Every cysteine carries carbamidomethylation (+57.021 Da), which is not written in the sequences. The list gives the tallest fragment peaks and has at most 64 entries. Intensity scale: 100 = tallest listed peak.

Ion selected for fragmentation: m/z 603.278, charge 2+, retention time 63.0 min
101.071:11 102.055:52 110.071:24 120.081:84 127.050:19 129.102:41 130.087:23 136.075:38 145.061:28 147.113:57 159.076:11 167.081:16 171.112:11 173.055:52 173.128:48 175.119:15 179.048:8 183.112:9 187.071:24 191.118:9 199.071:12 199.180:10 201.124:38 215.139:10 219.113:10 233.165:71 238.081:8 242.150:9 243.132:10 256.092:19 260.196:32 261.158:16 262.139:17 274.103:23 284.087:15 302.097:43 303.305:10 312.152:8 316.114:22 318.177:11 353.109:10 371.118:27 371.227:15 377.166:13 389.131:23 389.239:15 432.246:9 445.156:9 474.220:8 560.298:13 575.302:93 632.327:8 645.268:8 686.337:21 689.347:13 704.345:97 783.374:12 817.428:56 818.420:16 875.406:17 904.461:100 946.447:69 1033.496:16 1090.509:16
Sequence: N(deam)GESLEGEEIK - 98%
Modifications: deamidation on N1 | Matched intensity: 61% | Measured neutral mass: 1204.541 Da
Peak assignments:
101.071 11 ?
102.055 52 imm(E)
110.071 24 ?
120.081 84 ?
127.050 19 ?
129.102 41 y1-H2O+
130.087 23 y1-NH3+
136.075 38 ?
145.061 28 a2+
147.113 57 y1+
159.076 11 int(GE-CO)
167.081 16 ?
171.112 11 ?
173.055 52 b2+
173.128 48 int(SL-CO)
175.119 15 ?
179.048 8 ?
183.112 9 int(SL-H2O)
187.071 24 int(GE)
191.118 9 ?
199.071 12 ?
199.180 10 ?
201.124 38 int(SL)
215.139 10 int(LE-CO)
219.113 10 ?
233.165 71 ?
238.081 8 ?
242.150 9 ?
243.132 10 int(LE)
256.092 19 ?
260.196 32 y2+
261.158 16 ?
262.139 17 ?
274.103 23 a3+
284.087 15 b3-H2O+
302.097 43 b3+
303.305 10 ?
312.152 8 ?
316.114 22 int(EGE)
318.177 11 ?
353.109 10 ?
371.118 27 b4-H2O+
371.227 15 y3-H2O+
377.166 13 ?
389.131 23 b4+
389.239 15 y3+
432.246 9 ?
445.156 9 int(EGEE)
474.220 8 ?
560.298 13 ?
575.302 93 y5+
632.327 8 ?
645.268 8 ?
686.337 21 y6-H2O+
689.347 13 ?
704.345 97 y6+
783.374 12 ?
817.428 56 y7+
818.420 16 ?
875.406 17 ?
904.461 100 y8+
946.447 69 ?
1033.496 16 y9+
1090.509 16 ?

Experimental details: Protease used: trypsin. Fragmentation method: HCD.